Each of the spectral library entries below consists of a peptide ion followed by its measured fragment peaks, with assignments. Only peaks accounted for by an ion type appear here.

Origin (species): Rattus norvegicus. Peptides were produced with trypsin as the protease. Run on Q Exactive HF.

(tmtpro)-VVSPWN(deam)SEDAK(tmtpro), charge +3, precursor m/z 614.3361
(159.0915,0.11) imm. W
(175.0712,0.06) int. N(deam)S-CO
(203.0662,0.05) int. N(deam)S
(256.1444,0.14) int. PW-CO
(284.1394,0.15) int. PW
(305.2143,0.18) whole tag
(376.2877,0.15) a1+
(399.1660,0.10) int. PWN(deam)
(404.2826,0.47) b1+
(451.3196,0.63) y1+
(486.1978,0.04) int. SPWN(deam)
(503.3510,0.49) b2+
(522.3566,0.44) y2+
(562.3905,0.09) a3+
(572.3723,0.63) b3-H2O+
(590.3835,1.00) b3+
(637.3836,0.41) y3+
(687.4360,0.07) b4+
(748.4150,0.05) y4-H2O+
(766.4257,0.22) y4+
(845.5193,0.15) a5+
(853.4575,0.12) y5+
(873.5144,0.14) b5+
(968.4855,0.20) y6+
(1154.5616,0.04) y7+
Reliability: 99%

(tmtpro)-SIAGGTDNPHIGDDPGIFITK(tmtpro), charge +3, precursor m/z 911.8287
(110.0711,0.11) imm. H
(207.1237,0.16) int. PH-CO
(235.1186,0.13) int. PH
(268.1654,0.04) int. PGI
(305.2142,0.08) whole tag
(331.1254,0.04) int. TDN
(392.2464,0.13) b1+
(415.2338,0.06) int. PGIF
(451.3195,0.24) y1+
(505.3306,0.14) b2+
(520.2502,0.04) int. PHIGD
(552.3673,0.43) y2+
(576.3674,0.25) b3+
(633.3888,0.11) b4+
(635.2780,0.12) int. PHIGDD
(665.4516,0.25) y3+
(690.4103,0.13) b5+
(791.4583,0.11) b6+
(812.5198,0.43) y4+
(888.4732,0.06) b7-H2O+
(925.6094,0.05) y5+
(982.6255,0.07) y6+
(992.5328,0.07) a8+
(1002.5172,0.08) b8-H2O+
(1003.5059,0.05) b8-NH3+
(1020.5271,1.00) b8+
(1079.6780,0.81) y7+
(1117.5793,0.09) b9+
(1194.7052,0.09) y8+
(1226.6439,0.58) a10+
(1237.6145,0.15) b10-NH3+
(1254.6388,0.74) b10+
(1339.7285,0.13) a11+
(1366.7522,0.23) y10+
(1367.7231,0.19) b11+
(1424.7451,0.07) b12+
(1479.8359,0.08) y11+
(1539.7717,0.20) b13+
(1616.8937,0.08) y12+
(1637.7815,0.08) b14-NH3+
(1654.7983,0.65) b14+
(1713.9493,0.12) y13+
(1808.8677,0.12) b16+
(1893.9597,0.10) a17+
(1921.9553,0.12) b17+
(2069.0237,0.08) b18+
Reliability: 99%

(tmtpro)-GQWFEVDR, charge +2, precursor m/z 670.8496
(112.0868,0.03) imm. R-NH3
(120.0807,0.18) imm. F
(158.0923,0.05) y1-NH3+
(159.0916,0.05) imm. W
(175.1187,0.54) y1+
(273.1191,0.06) y2-NH3+
(290.1457,0.03) y2+
(305.2142,0.12) whole tag
(362.2356,0.04) b1+
(490.2944,0.12) b2+
(518.2565,0.03) y4+
(648.3781,0.05) a3+
(665.3224,0.06) y5+
(676.3737,0.18) b3+
(795.4485,0.03) a4+
(823.4419,0.10) b4+
(851.4054,0.06) y6+
(952.4818,0.15) b5+
(979.4594,0.03) y7+
(1051.5529,0.02) b6+
(1340.6915,1.00) precursor+
Reliability: 99%

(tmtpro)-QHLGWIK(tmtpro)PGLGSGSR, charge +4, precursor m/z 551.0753
(110.0712,0.72) imm. H
(155.0814,0.06) int. PG
(159.0916,0.15) imm. W
(175.1188,0.06) y1+
(244.1079,0.05) int. GW
(305.2143,0.20) whole tag
(357.1921,0.03) int. LGW
(405.2781,0.07) a1+
(433.2727,0.73) b1+
(463.2257,0.10) y5+
(542.3370,0.41) a2+
(546.3929,0.04) int. IK(tmtpro)
(570.3317,0.95) b2+
(633.3310,0.15) y7+
(655.4203,0.07) a3+
(683.4156,0.16) b3+
(712.3724,0.03) y8-H2O+
(713.3560,0.08) y8-NH3+
(730.3837,1.00) y8+
(740.4370,0.43) b4+
(789.4941,0.12) int. GWIK(tmtpro)
(898.5212,0.26) a5+
(926.5159,0.16) b5+
(1011.6043,0.04) a6+
(1039.5981,0.07) b6+
(1162.6858,0.34) y9+
(1275.7701,0.20) y10+
(1461.8514,0.08) y11+
(1471.9053,0.10) b7+
(1518.8700,0.53) y12+
(1631.9543,0.11) y13+
Reliability: 99%